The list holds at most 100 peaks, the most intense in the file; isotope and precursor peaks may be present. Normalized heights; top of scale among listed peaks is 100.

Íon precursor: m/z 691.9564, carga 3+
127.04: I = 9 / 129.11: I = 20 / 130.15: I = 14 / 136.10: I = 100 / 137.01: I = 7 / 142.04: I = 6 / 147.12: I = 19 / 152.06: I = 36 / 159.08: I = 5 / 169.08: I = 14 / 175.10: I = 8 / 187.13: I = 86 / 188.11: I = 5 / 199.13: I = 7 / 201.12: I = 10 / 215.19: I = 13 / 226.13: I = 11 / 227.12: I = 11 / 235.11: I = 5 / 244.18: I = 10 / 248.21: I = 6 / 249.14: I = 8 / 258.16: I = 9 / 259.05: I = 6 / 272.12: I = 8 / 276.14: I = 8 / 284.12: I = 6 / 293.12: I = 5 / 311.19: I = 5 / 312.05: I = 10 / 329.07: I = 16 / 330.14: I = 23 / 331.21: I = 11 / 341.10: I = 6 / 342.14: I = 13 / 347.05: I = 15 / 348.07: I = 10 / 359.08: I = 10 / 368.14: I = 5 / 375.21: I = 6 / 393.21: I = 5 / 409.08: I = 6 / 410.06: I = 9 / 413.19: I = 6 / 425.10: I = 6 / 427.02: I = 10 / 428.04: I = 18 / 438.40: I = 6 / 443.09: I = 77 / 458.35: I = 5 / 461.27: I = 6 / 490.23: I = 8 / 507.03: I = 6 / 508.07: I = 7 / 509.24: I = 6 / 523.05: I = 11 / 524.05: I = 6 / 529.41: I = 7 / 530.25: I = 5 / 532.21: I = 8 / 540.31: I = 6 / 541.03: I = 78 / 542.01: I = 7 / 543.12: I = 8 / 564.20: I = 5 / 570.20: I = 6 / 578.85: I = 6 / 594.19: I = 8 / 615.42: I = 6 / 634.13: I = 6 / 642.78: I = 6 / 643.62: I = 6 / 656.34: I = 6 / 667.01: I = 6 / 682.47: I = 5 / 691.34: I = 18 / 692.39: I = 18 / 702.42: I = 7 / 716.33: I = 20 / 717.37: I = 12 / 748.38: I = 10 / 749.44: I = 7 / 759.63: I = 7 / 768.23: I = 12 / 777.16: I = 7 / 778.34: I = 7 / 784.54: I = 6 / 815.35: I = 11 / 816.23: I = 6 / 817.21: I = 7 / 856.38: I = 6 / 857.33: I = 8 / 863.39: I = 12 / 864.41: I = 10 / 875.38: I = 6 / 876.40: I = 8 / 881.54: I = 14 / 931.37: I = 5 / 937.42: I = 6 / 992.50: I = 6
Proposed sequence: DVDQDVS[Phospho]DKEFPEDVEK
Assignment confidence: 0.99
Chemical formula: C84H129N20O39P
Error: +0.5 ppm
Intensity explained: 23%
Bonds covered: 9 of 16
Protein: 17S U2 SnRNP complex component HTATSF1 (Htatsf1, Q8BGC0)
Protein positions: 572-588
Observed mass: 2072.847 Da
Labelled peaks: 129.11 is y1-H2O; 147.12 is y1; 187.13 is a2; 215.19 is b2; 258.16 is y2-H2O; 276.14 is y2; 312.05 is b3-H2O; 330.14 is b3; 375.21 is y3; 490.23 is y4; 716.33 is y6; 717.37 is y6 isotope; 856.38 is b8-H3PO4; 863.39 is y7; 881.54 is y15-H3PO4^2; 992.50 is y8

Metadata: Species: Mus musculus. Analysis was carried out on Orbitrap Fusion Lumos. Fragments were measured at unit resolution, so match them within 0.5 m/z.